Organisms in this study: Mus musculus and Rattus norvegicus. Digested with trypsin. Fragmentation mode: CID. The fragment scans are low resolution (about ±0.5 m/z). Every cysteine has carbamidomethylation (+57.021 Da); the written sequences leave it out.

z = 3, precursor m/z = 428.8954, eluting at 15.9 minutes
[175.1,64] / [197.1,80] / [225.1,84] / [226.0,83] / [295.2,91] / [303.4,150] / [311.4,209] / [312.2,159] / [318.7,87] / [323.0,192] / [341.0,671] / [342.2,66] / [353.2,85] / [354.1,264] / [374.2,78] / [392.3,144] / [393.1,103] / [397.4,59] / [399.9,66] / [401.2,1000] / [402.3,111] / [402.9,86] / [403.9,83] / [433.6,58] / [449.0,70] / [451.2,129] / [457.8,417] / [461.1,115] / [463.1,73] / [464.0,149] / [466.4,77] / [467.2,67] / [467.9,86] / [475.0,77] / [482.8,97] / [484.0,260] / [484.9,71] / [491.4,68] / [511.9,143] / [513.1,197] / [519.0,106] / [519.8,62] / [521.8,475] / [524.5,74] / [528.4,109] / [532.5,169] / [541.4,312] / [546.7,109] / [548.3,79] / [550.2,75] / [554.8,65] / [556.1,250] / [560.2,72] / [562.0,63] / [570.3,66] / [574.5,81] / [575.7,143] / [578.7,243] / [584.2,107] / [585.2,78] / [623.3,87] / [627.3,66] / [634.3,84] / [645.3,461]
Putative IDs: {"QNQLRPSSAQR": "99%"}
PTMs: none | Elemental formula: C51H89N21O18 | Calculated mass: 1283.6694 Da | Mass error: -3.9 ppm | Intensity explained: 31% | Backbone bonds with an ion: 9 of 10 | Neutral mass: 1283.664 Da | Order taken from the database: A9-Q10
Peak identities:
y1	175.1
y3	374.2
y4	461.1
y5	548.3
y6	645.3
y7++	401.2
y8++	457.8
y9++	521.8
y10++	578.7
b3-H2O	353.2